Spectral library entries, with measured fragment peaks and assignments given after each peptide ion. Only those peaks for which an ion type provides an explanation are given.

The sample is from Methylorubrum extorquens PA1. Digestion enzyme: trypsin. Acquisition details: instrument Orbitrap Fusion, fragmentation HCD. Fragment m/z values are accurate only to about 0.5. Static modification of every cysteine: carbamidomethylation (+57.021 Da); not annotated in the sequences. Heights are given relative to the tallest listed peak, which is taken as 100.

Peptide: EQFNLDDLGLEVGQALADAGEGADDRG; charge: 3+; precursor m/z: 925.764
232.2	18	y2
240.1	18	b2-H2O
347.1	29	y3
462.3	20	y4
501.3	15	b4-H2O
533.3	12	y5
590.3	61	y6
591.2	17	y6 13C
614.4	34	b5-H2O
632.4	11	b5
719.3	15	y7
742.4	8	y16-H2O++
751.8	8	y16++
776.3	100	y8
777.4	36	y8 13C
844.5	8	b7-H2O
847.4	56	y9
848.4	12	y9 13C
958.5	8	b8-NH3
962.5	43	y10
963.4	27	y10 13C
975.5	11	b8
1014.5	11	b9-H2O
1032.5	9	b9
1033.5	55	y11
1034.5	28	y11 13C
1145.6	9	b10
1146.6	38	y12
1147.6	14	y12 13C
1217.6	11	y13
1274.8	13	b11
Est. probability: 99%

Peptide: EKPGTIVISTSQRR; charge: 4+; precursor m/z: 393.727
175.2	32	y1
367.6	48	y6++
424.3	100	y7++
473.9	90	y8++
495.2	18	b5-H2O
513.3	10	b5
514.3	13	b10++
530.5	24	y9++
608.4	17	b6-H2O
630.4	9	y5-NH3
Est. probability: 99%